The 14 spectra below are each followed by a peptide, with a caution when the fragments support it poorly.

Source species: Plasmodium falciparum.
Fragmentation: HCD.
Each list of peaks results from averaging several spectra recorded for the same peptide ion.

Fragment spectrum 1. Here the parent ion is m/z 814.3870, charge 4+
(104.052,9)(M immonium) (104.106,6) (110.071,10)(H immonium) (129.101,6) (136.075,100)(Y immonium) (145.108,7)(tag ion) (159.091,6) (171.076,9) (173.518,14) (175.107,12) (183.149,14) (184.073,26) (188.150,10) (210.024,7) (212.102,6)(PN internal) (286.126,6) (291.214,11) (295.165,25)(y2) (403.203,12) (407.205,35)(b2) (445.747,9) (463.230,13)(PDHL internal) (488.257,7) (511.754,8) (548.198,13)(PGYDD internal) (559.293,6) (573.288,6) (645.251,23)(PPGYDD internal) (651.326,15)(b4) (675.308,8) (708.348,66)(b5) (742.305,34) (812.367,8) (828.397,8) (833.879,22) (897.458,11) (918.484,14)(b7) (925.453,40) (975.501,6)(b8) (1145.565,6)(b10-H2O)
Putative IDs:
#1 (+144.10)-FDPFGPIGTSPPGPNPDHLPPPGYDDMYL, low, 60%

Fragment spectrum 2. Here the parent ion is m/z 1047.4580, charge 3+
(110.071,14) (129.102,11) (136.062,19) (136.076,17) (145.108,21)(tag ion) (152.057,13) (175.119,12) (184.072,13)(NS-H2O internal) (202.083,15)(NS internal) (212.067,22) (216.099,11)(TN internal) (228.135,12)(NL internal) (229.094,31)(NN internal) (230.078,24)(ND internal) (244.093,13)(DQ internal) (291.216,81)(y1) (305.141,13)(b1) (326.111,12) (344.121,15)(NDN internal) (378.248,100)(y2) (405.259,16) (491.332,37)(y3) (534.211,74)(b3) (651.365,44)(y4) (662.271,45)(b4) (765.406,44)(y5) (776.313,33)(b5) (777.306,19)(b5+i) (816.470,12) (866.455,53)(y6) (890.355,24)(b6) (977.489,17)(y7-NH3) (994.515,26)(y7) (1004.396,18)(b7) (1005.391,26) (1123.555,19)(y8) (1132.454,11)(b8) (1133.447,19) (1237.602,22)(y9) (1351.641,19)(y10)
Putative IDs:
#1 (+144.10)-C(+57.02)NDQNNNQNSNDNLNNEQTNC(+57.02)LSK(+144.10), high, 99%
Cleavages seen: 17 of 23; Order not fixed by the main ion series: N2-D3, N9-L14

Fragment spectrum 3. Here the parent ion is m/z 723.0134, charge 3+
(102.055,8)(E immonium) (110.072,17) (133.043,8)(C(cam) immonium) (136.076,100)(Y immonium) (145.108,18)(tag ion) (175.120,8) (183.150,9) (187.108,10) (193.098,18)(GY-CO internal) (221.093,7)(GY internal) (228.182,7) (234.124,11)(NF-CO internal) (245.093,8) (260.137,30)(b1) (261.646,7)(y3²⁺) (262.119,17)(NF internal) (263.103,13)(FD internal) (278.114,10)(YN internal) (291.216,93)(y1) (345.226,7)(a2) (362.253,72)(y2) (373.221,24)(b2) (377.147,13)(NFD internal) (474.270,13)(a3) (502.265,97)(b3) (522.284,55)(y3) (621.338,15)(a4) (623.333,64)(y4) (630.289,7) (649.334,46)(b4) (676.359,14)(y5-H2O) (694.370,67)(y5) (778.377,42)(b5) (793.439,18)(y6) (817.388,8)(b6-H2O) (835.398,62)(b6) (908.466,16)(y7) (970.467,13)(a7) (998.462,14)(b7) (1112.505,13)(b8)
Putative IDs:
#1 (+144.10)-DLEFEGYNFDVATC(+57.02)AK(+144.10), high, 99%
Cleavages seen: 15 of 15; Organism: Plasmodium falciparum; Order not fixed by the main ion series: none

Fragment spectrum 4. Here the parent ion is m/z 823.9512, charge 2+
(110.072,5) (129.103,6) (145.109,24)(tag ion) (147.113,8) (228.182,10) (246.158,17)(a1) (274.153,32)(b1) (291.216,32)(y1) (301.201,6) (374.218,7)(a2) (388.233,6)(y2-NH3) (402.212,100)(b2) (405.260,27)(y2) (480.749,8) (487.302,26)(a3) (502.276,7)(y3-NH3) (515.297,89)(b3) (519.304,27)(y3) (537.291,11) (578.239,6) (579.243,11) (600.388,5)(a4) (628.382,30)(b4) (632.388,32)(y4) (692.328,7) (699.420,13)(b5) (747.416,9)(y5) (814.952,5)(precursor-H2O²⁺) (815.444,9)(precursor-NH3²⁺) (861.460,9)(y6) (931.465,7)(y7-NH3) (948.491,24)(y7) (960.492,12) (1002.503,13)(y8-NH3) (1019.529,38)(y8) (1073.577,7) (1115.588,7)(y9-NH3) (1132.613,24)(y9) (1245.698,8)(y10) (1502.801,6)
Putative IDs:
#1 (+144.10)-EQIIASNDLNNK(+144.10), high, 99%
Cleavages seen: 11 of 11; Order not fixed by the main ion series: none

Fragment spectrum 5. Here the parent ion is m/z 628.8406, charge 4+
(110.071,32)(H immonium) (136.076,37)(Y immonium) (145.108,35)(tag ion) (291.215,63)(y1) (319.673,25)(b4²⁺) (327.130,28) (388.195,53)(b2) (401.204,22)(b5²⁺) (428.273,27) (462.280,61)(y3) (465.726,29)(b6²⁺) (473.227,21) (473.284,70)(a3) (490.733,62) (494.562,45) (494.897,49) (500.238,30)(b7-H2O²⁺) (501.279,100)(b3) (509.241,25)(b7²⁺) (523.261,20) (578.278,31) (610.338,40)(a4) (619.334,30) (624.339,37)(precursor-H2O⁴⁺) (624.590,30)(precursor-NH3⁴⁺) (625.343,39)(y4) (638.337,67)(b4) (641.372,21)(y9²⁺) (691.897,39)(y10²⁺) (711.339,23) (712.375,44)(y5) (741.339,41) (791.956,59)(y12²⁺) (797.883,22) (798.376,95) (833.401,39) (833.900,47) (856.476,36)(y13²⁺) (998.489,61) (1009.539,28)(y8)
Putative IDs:
#1 (+144.10)-ENIHYESITK(+144.10)PSISYGNK(+144.10), high, 99%
Cleavages seen: 13 of 17; Order not fixed by the main ion series: E1-N2, P11-I13, G16-N17

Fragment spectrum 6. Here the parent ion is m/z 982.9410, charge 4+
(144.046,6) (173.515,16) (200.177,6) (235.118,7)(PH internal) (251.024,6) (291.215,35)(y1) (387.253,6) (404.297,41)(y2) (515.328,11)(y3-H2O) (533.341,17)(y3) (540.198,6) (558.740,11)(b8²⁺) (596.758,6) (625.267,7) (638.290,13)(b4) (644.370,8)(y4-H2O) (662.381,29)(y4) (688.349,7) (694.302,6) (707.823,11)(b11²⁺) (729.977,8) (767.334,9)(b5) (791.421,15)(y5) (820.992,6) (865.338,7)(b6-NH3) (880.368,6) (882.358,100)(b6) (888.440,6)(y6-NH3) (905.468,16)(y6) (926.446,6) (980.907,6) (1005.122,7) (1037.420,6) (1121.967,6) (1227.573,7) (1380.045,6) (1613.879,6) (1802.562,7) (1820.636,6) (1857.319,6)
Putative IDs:
#1 (+144.10)-ESNYEDPHLNAC(+57.02)LSDS(+79.97)NIDGVNINQNEEELK(+144.10), low, 45%
#2 (+144.10)-ESNYEDPHLNAC(+57.02)LS(+79.97)DSNIDGVNINQNEEELK(+144.10), low, 45%

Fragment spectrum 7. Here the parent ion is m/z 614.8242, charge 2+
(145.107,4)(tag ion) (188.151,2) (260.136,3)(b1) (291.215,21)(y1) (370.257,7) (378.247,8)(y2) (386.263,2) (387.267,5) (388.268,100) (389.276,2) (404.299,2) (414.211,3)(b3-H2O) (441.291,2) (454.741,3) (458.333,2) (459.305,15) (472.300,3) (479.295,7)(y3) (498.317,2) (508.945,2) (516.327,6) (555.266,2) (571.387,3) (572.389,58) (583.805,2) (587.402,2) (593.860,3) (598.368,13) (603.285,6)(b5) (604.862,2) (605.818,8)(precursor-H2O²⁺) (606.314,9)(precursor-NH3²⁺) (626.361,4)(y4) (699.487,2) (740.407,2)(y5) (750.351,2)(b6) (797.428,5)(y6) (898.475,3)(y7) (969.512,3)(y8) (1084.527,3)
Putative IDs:
#1 (+144.10)-DATGNFTSK(+144.10), high, 99%
Cleavages seen: 8 of 8; Order not fixed by the main ion series: none

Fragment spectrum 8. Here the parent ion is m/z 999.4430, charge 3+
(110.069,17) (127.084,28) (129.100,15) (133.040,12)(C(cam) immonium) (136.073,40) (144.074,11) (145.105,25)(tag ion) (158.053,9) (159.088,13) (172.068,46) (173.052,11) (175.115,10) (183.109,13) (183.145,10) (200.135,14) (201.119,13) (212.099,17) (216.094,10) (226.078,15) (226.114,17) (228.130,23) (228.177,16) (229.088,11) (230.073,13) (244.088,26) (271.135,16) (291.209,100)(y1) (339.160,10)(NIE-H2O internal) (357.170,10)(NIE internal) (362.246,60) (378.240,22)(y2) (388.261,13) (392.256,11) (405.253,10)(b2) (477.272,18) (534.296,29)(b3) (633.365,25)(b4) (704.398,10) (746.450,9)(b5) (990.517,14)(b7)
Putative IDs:
#1 (+144.10)-FIEVLEDMC(+57.02)LNIES(+79.97)DNDNNESK(+144.10), fairly high, 85%
#2 (+144.10)-FIEVLEDMC(+57.02)LNIESDNDNNES(+79.97)K(+144.10), very low, 5%
Cleavages seen: 7 of 21; Order not fixed by the main ion series: F1-I2, E6-D7, M8-E20

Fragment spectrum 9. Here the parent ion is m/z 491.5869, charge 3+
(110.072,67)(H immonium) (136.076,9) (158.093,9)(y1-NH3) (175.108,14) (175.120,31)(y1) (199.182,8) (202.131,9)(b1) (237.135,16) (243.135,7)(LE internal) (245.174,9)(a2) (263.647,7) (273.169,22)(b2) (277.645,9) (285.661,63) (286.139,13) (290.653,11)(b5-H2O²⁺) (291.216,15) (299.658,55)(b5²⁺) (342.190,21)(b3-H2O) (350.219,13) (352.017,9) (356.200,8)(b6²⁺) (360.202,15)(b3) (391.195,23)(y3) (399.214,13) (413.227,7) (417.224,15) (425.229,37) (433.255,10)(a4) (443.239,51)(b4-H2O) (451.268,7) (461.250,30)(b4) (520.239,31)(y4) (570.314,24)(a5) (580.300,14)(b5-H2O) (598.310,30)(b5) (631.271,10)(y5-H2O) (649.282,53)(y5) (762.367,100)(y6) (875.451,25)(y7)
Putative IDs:
#1 (+144.10)-GASTHILEESER, high, 99%
Cleavages seen: 10 of 11; Order not fixed by the main ion series: S10-E11

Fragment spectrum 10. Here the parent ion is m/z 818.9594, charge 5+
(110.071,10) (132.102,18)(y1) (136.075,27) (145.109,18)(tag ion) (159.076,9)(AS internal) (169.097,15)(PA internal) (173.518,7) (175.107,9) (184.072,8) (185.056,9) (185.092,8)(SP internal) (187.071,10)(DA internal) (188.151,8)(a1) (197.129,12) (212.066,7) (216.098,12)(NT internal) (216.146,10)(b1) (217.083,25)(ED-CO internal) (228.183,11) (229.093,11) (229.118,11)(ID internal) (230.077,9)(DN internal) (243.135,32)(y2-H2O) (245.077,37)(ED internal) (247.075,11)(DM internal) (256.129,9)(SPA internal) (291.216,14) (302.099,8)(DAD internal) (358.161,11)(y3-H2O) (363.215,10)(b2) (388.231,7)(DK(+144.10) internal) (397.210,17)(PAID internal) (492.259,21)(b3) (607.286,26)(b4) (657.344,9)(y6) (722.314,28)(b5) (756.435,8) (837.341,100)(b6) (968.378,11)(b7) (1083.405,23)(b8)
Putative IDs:
#1 (+144.10)-AFEDDDMDADNTEDDK(+144.10)DEADDASQQK(+144.10)SPAIDEL, fairly high, 90%
Cleavages seen: 10 of 32; Organism: Plasmodium falciparum; Order not fixed by the main ion series: A9-S27, P28-E32

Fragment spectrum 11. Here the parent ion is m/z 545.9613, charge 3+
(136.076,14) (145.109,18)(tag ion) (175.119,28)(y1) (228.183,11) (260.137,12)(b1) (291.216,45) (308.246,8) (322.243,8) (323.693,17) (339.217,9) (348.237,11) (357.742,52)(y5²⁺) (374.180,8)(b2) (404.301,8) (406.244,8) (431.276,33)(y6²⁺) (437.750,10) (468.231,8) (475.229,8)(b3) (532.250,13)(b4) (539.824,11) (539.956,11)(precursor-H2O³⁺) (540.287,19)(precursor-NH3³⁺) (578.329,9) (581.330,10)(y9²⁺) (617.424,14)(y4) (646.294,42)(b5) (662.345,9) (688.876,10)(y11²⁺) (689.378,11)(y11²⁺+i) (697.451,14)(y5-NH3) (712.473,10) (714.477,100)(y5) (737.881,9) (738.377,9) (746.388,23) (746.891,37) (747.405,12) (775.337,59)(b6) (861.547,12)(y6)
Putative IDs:
#1 (+144.10)-DNTGNEFPAVK(+144.10)R, high, 99%
Cleavages seen: 9 of 11; Order not fixed by the main ion series: A9-K11

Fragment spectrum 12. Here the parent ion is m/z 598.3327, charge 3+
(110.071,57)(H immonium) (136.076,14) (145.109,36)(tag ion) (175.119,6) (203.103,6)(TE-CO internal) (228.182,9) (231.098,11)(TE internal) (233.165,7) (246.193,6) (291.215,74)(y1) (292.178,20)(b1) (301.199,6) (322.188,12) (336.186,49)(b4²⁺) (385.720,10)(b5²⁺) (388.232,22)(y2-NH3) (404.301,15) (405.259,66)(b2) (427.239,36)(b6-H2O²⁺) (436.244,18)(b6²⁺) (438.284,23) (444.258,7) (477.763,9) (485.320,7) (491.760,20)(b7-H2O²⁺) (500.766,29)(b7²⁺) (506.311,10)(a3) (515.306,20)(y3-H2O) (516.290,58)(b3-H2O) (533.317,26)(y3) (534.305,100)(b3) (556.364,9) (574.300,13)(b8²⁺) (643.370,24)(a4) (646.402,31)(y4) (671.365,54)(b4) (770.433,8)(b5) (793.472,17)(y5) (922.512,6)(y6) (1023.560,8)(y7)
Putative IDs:
#1 (+144.10)-FIEHVTEFLQNK(+144.10), high, 99%
Cleavages seen: 10 of 11; Order not fixed by the main ion series: Q10-N11

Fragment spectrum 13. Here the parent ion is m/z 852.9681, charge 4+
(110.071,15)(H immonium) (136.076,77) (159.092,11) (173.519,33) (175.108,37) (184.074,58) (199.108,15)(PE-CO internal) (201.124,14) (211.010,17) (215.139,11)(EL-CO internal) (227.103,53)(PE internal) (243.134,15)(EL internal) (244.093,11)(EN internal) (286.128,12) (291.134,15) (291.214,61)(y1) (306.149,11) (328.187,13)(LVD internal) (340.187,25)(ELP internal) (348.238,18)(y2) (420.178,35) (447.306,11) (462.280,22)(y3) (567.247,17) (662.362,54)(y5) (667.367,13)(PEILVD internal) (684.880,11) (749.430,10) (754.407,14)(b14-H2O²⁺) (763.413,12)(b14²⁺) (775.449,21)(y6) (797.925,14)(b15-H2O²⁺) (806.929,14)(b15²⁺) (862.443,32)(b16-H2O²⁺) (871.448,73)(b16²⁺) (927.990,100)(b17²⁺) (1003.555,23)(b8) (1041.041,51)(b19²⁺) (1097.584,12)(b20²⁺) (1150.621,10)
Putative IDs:
#1 (+144.10)-ELGLFDAIHVGASASELPEILVDLLAENGK(+144.10), fairly high, 90%
Cleavages seen: 12 of 29; Order not fixed by the main ion series: E1-I8, H9-A14, P18-E19, L21-L24, A26-E27

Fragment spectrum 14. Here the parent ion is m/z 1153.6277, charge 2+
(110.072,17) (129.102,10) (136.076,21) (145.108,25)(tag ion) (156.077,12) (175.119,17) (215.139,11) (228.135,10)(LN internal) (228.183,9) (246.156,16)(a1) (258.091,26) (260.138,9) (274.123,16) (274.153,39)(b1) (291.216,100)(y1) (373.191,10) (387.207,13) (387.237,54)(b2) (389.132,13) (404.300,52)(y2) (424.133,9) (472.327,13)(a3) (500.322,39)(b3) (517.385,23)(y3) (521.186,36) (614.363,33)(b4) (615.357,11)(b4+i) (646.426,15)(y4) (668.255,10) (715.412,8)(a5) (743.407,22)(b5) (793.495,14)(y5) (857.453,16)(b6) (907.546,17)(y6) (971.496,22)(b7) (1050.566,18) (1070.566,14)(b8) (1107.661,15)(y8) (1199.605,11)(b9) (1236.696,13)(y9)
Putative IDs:
#1 (+144.10)-ELLNENNVESLNFEIIK(+144.10), high, 99%
Cleavages seen: 15 of 16; Order not fixed by the main ion series: S10-L11